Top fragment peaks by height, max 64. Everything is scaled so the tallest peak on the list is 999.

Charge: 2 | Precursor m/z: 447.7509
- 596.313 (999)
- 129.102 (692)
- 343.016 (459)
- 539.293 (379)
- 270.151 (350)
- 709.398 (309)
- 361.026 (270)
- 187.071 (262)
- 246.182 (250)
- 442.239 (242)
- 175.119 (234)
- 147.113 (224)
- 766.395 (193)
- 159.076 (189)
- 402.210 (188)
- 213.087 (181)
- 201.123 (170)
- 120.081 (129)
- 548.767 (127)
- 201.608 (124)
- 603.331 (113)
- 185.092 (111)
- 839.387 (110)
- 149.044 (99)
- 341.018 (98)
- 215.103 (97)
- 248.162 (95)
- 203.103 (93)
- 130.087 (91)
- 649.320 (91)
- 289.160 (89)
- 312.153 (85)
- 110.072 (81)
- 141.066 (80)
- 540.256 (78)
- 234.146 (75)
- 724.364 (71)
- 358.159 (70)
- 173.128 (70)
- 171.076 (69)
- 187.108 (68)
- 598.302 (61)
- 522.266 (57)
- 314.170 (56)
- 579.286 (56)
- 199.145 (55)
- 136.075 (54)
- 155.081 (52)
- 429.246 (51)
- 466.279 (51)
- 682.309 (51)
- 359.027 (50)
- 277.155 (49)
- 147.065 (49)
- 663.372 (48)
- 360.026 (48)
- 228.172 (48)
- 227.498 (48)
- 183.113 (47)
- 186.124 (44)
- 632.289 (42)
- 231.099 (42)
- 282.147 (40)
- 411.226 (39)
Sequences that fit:
* KYLEDVK - 0.90
Mods: none | Calculated monoisotopic mass: 893.4858 Da | Precursor mass error: +1.6 ppm | Matched intensity: 20% | Bond coverage: 4 of 6 | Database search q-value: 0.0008 | Residues whose order the peaks leave open: L3-D5
Assignments: 129.102 = y1-18, 246.182 = y2, 147.113 = y1, 766.395 = y6, 603.331 = y5, 130.087 = y1-17, 649.320 = b5, 136.075 = imm. Y, 228.172 = y2-18, 632.289 = b5-17

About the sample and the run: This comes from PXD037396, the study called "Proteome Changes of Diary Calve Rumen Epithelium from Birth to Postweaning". Species: Bos taurus. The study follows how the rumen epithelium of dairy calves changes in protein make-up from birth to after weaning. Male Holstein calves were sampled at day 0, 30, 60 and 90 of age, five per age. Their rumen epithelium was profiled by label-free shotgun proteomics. Conditions of this sample: strain: Holstein; material: rumen epithelium. Digestion enzyme: trypsin. The spectra come from Q Exactive HF, and fragmentation was by HCD.